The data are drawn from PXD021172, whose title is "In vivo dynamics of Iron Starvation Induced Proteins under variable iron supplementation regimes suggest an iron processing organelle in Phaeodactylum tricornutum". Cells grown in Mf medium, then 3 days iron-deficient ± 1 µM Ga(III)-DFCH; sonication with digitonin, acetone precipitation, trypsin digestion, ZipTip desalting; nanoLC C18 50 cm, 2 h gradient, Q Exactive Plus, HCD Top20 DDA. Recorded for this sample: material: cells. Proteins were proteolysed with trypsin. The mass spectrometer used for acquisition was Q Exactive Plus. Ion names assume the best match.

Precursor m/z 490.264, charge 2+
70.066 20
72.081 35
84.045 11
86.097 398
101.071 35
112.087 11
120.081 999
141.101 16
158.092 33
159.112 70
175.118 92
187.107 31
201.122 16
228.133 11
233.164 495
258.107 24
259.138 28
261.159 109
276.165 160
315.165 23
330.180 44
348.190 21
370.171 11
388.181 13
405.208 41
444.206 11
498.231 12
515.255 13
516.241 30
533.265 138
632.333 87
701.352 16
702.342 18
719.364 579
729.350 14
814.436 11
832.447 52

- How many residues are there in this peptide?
  Number of residues: 8.

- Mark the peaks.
  y1 +R: 175.118
y2 +T: 276.165
y3 +E: 405.208
y4 +Q: 533.265
y5 +V: 632.333
y6 +S: 719.364
y7 +L: 832.447
b2 +FL: 261.159
b3 +S: 348.190
y1-NH3: 158.092
y2-NH3: 259.138
y3-NH3: 388.181
y4-H2O: 515.255
y4-NH3: 516.241
y6-H2O: 701.352
y6-NH3: 702.342
y7-H2O: 814.436
b3-H2O: 330.180
a2: 233.164
internal SV-CO: 159.112
internal SV: 187.107
internal LS: 201.122
internal VQ: 228.133
internal QE: 258.107
internal SVQ: 315.165
internal SVQE: 444.206
Imm-V: 72.081
Imm-E-H2O: 84.045
Imm-L/I: 86.097
Imm-Q: 101.071
Imm-R-NH3: 112.087
Imm-F: 120.081

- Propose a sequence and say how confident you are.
  - FLSVQETR [high, 99%]

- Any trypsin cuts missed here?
  Missed cleavages: none.

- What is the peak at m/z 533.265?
  The annotation at m/z 533.265 is y4, which stands for the last 4 residues (QETR), charge 1+.

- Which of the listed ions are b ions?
  b2 and b3.